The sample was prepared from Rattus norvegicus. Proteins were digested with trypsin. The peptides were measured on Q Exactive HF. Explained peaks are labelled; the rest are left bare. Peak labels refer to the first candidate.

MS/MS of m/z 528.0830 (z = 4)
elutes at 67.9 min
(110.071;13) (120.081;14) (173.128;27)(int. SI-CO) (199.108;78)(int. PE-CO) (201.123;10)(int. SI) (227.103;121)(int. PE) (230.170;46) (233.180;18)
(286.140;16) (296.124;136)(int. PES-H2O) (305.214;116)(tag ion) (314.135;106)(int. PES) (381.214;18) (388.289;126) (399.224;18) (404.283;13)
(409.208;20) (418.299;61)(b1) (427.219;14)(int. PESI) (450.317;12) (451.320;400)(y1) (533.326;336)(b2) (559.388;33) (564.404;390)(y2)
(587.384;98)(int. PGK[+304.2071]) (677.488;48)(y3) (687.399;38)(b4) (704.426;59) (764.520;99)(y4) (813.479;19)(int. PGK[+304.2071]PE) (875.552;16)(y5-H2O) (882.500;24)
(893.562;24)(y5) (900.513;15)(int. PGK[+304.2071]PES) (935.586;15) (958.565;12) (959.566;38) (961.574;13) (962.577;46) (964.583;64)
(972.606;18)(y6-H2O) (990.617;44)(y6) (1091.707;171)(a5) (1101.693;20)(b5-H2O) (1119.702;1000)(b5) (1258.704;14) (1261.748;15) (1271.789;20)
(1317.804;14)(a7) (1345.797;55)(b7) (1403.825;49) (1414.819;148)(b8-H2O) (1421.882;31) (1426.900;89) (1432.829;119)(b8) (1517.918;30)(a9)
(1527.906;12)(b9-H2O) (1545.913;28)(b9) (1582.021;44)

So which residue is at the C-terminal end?
That is lysine (K).

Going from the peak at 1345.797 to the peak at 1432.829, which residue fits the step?
It works out to 87.032, which fits serine (S) (residue mass 87.032).

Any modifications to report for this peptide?
Yes, the following: a TMTpro tag on the N-terminus, a TMTpro tag on K5 and a TMTpro tag on K11.

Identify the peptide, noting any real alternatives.
[+304.2071]-LDPGK[+304.2071]PESILK[+304.2071], probability 99%

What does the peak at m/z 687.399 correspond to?
Identity of m/z 687.399: b4 - the first 4 residues (LDPG), charge 1+.

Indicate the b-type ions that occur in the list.
b1, b2, b4, b5, b7, b8 and b9.